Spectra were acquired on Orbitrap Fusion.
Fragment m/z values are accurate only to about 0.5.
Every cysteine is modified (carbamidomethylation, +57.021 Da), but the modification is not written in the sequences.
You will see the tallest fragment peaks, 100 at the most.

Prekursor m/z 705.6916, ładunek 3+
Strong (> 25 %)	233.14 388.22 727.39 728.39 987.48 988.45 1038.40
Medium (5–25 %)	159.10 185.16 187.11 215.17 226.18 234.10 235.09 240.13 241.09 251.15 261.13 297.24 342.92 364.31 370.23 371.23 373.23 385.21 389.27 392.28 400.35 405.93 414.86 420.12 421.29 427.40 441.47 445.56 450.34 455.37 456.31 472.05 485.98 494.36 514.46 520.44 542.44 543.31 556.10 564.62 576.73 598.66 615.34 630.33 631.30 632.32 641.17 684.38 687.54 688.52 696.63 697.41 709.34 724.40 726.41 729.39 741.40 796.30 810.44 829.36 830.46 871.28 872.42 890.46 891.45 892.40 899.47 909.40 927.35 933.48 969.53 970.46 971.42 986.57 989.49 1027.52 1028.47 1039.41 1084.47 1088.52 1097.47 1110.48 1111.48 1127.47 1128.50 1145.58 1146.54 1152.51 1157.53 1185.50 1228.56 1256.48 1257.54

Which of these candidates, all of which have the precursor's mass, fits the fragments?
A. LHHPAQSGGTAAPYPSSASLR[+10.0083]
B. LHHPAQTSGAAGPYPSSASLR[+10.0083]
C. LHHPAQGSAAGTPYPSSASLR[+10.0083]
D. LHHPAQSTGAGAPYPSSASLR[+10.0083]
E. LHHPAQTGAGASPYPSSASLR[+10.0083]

Option C.

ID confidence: very strong
Assignments: 727.39 = y7, 987.48 = y9, 988.45 = y9 isotope, 233.14 = b2-H2O, 728.39 = y7 isotope, 388.22 = b3, 364.31 = y7(2+), 890.46 = y8, 450.34 = b9(2+), 414.86 = b8(2+), 1145.58 = y11, 251.15 = b2, 485.98 = b10(2+), 630.33 = y6, 185.16 = y1, 370.23 = b3-H2O, 1027.52 = b11, 1128.50 = b12, 514.46 = b11(2+), 543.31 = y5, 456.31 = y4, 899.47 = b9, 891.45 = y8 isotope, 709.34 = y7-H2O, 909.40 = b19(2+), 724.40 = b7-NH3, 494.36 = y9(2+), 969.53 = y9-H2O, 389.27 = b3 isotope, 631.30 = y6 isotope, 684.38 = b6, 810.44 = b8-H2O, 385.21 = y3, 1028.47 = b11 isotope, 1146.54 = y11 isotope, 741.40 = b7, 1088.52 = y10